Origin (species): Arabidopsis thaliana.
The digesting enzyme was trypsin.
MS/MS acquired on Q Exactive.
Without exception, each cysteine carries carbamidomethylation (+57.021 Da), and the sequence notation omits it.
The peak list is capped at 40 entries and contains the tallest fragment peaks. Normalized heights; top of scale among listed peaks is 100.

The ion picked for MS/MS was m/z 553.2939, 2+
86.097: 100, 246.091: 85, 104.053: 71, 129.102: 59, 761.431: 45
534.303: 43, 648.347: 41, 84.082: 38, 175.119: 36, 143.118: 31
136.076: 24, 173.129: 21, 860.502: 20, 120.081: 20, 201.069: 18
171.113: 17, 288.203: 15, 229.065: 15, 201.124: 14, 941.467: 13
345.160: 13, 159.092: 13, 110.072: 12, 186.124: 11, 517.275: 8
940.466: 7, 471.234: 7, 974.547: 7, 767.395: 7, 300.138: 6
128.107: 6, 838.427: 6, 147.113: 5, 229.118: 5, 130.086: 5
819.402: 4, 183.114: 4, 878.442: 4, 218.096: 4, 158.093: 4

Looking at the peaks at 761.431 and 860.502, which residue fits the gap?
Peak-to-peak difference 99.071; matches valine (V), residue mass 99.068.

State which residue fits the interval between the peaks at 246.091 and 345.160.
The distance between the peaks is 99.069, which fits the residue mass of valine (V), 99.068.

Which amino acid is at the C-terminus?
Arginine (R)

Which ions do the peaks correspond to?
y1 = 175.119; y4 = 534.303; y5 = 648.347; y6 = 761.431; y7 = 860.502; y8 = 974.547; b2 = 246.091; b3 = 345.160; y1-NH3 = 158.093; y4-NH3 = 517.275; b2-NH3 = 229.065; a2 = 218.096; imm L/I = 86.097; imm M = 104.053; imm Y = 136.076

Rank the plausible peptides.
MNVLNPYVR
Confidence: high, 99%

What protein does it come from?
Protein VAC14 homolog (VAC14, Q9ZU97), residues 182 to 190; the same sequence is also encoded elsewhere (other genes: 3).